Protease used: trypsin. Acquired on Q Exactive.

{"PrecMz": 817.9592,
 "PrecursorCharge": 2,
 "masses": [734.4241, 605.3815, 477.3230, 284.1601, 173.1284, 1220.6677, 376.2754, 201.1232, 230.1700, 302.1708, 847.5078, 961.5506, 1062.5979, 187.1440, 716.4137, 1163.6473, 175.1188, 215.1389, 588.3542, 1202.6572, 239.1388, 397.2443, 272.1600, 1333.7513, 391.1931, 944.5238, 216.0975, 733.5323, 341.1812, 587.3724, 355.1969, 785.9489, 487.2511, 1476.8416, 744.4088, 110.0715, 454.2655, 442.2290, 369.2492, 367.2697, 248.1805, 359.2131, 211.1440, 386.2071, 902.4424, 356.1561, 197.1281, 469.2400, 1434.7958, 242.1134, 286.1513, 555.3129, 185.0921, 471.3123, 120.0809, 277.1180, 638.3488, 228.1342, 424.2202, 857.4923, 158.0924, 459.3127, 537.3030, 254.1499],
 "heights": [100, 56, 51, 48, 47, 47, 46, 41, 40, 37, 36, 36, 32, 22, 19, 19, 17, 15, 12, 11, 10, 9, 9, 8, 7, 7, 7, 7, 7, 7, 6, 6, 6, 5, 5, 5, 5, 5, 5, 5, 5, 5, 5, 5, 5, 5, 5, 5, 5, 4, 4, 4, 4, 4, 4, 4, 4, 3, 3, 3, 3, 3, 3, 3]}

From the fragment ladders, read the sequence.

The precursor ion at m/z 817.9592 carries charge 2+, so its neutral mass is 1633.904 Da.

y ions: C-terminus first, starting mass water plus a proton (19.018):
y1 376.2754: +357.2576 = K(+229.16)
y2 477.3230: +101.0476 = T
y3 605.3815: +128.0585 = Q
y4 734.4241: +129.0426 = E
y5 847.5078: +113.0837 = L/I
y6 961.5506: +114.0428 = N
y7 1062.5979: +101.0473 = T
y8 1163.6473: +101.0494 = T
y9 1220.6677: +57.0204 = G
y10 1333.7513: +113.0836 = L/I
y11 1434.7958: +101.0445 = T
Interval from the last y ion to the full peptide (MH+): 200.12 = a gap that fits L/I + S, or T + V (order open)

The b-ion series, read from the N-terminus, with a start of 1.007 (one proton):
b2 201.1232: +200.1159 = a gap that fits L/I + S, or T + V (order open)
b3 302.1708: +101.0476 = T

What the steps support is [200.1159 Da]TLGTTNLEQTK[TMT6plex]; they leave the rest open. L is written for L/I.

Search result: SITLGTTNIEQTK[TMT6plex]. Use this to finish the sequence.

Gap 200.1159 -> SI (200.116)
Peptide mass: 1633.909 Da (calculated).

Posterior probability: 0.99
Assignments: 734.4241 = y4 | 605.3815 = y3 | 477.3230 = y2 | 284.1601 = b3-H2O | 173.1284 = a2 | 1220.6677 = y9 | 376.2754 = y1 | 201.1232 = b2 | 230.1700 = cleaved tag | 302.1708 = b3 | 847.5078 = y5 | 961.5506 = y6 | 1062.5979 = y7 | 187.1440 = internal-IT-CO | 716.4137 = y4-H2O | 1163.6473 = y8 | 215.1389 = internal-IT | 588.3542 = y3-NH3 | 1202.6572 = y9-H2O | 397.2443 = b4-H2O | 272.1600 = internal-TLG | 1333.7513 = y10 | 944.5238 = y6-NH3 | 216.0975 = internal-TN | 587.3724 = y3-H2O | 454.2655 = b5-H2O | 197.1281 = internal-IT-H2O | 1434.7958 = y11 | 555.3129 = b6-H2O | 228.1342 = internal-NI | 459.3127 = y2-H2O | 254.1499 = internal-TLG-H2O